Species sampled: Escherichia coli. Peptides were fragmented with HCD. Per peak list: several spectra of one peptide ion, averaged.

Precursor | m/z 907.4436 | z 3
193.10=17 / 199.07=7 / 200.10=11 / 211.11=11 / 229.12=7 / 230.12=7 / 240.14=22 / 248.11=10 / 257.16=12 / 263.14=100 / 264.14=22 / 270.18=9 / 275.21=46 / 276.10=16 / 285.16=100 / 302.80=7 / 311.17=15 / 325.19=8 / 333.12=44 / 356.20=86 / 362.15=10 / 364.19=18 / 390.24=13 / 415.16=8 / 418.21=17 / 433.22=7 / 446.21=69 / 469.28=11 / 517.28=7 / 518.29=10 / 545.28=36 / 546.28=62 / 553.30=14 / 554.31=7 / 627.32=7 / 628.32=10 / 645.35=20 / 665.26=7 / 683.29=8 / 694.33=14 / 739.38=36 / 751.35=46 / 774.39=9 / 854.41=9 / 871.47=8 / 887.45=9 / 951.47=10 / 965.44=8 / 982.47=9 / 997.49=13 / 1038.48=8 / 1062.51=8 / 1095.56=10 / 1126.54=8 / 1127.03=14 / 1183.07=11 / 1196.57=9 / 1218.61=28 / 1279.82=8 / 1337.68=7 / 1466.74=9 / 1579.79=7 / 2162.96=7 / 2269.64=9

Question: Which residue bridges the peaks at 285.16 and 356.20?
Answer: The distance between the peaks is 71.04, which fits the residue mass of alanine (A), 71.04.

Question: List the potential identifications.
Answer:
#1 (+57.02)-VQALEEANNDLENKIQDWYDKK: 0.99

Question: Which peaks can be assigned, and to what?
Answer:
a2+ 257.16
y2+ 275.21
b2+ 285.16
b3+ 356.20
y3+ 390.24
internal-ANND 415.16
b4+ 469.28
y4+ 553.30
y5+ 739.38
y6+ 854.41
y7-NH3+ 965.44
y7+ 982.47
y16++ 997.49
y8+ 1095.56
y18++ 1126.54
y18++ isotope 1127.03
y19++ 1183.07
y20++ 1218.61
y10+ 1337.68
y11+ 1466.74

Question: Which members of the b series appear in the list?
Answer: b2, b3 and b4.